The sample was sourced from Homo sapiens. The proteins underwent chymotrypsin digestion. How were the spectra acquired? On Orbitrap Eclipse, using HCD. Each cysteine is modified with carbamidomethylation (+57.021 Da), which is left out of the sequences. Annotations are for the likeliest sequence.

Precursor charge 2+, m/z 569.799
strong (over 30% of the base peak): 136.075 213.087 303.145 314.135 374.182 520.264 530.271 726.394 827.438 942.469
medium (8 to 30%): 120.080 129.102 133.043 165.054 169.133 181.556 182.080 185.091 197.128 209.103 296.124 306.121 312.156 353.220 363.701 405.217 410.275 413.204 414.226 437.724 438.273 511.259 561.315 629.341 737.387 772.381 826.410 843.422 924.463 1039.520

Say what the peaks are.
y2 +HF 303.145
y3 +A 374.182
y5 +GV 530.271
y6 +V 629.341
y7 +P 726.394
y7^2+ 363.701
y8 +T 827.438
y8^2+ 414.226
y9 +D 942.469
y10 +P 1039.520
y10^2+ 520.264
b2 +VP 197.128
b3 +D 312.156
b4 +T 413.204
y8-H2O^2+ 405.217
y9-H2O 924.463
y10-H2O^2+ 511.259
a2 169.133
int(PD-CO) 185.091
int(AH) 209.103
int(PD) 213.087
int(PDT-H2O) 296.124
int(PDT) 314.135
int(PVGV) 353.220
int(PVGVAH) 561.315
imm(F) 120.080

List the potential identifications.
VPDTPVGVAHF
Probability correct: 0.99

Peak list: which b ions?
b2, b3 and b4.

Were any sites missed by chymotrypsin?
Missed sites: 0.